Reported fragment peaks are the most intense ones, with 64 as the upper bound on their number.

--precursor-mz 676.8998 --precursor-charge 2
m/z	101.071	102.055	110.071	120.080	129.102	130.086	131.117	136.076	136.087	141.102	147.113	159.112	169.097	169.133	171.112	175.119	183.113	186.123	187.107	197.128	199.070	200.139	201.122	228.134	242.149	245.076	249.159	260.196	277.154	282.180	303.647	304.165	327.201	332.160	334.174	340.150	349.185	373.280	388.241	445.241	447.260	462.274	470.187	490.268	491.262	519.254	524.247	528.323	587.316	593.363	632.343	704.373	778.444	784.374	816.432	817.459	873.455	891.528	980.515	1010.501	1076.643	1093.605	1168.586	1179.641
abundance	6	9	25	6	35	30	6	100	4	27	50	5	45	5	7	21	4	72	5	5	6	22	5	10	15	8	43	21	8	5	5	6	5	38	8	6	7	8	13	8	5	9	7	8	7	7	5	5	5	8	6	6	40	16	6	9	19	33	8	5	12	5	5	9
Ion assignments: y1 +K (147.113) | y2 +I (260.196) | y3 +L (373.280) | y5 +GY (593.363) | y7 +GQ (778.444) | y8 +I (891.528) | y9 +K(+57.02) (1076.643) | b2 +IY (277.154) | b3 +K(+57.02) (462.274) | b7 (817.459) | b8 +Y (980.515) | b9 +L (1093.605) | y1-H2O (129.102) | y1-NH3 (130.086) | b3-NH3 (445.241) | a2 (249.159) | internal IG (171.112) | internal GYL (334.174) | internal YK(+57.02) (349.185) | internal GYLI (447.260) | Q immonium (101.071) | Y immonium (136.076)
Match: IYK(+57.02)IGQGYLIK 0.75
Neutral mass: 1351.785 Da

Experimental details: The study's record names Caenorhabditis elegans and Homo sapiens. The peptides come from proteins digested with trypsin. Fragmentation by HCD; spectra measured on Q Exactive HF.